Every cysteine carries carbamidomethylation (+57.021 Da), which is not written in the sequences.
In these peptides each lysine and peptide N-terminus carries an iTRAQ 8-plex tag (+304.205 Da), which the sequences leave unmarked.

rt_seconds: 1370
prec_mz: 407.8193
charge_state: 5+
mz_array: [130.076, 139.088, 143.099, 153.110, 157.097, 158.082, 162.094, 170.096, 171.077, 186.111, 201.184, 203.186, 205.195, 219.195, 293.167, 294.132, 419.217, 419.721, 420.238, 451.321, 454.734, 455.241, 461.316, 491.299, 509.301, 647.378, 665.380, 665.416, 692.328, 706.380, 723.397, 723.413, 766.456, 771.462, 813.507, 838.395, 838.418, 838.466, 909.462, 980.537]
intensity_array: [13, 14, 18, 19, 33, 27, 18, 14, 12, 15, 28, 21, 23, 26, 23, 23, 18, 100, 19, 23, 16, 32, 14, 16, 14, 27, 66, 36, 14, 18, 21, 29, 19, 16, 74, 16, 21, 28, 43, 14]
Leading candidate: RFDDAVVQSDM[Oxidation]K
ID confidence: 90%
Molecular formula: C73[13C]14H143N23[15N]2O28S | Calculated mass: 2034.0665 Da | Mass error: -3.2 ppm | Cleavages seen: 5 of 11 | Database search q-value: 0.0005 | Source protein: Heat shock protein family A (Hsp70) member 8 (HSPA8, A0ABI7YYV4) | Location: 86-97 | Species: Felis catus | Order taken from the database: F2-D3, V6-M11
Interpreted peaks: 419.72 -> b4++, 455.24 -> b5++, 723.41 -> b3, 451.32 -> y1, 706.38 -> b3-NH3, 461.32 -> b1

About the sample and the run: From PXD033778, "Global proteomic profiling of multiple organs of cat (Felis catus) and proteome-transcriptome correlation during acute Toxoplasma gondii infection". Organism: Felis catus. Experimental condition: time: 7 days post-infection. Peptides were generated by digestion with trypsin. The peptides were measured on TripleTOF 5600.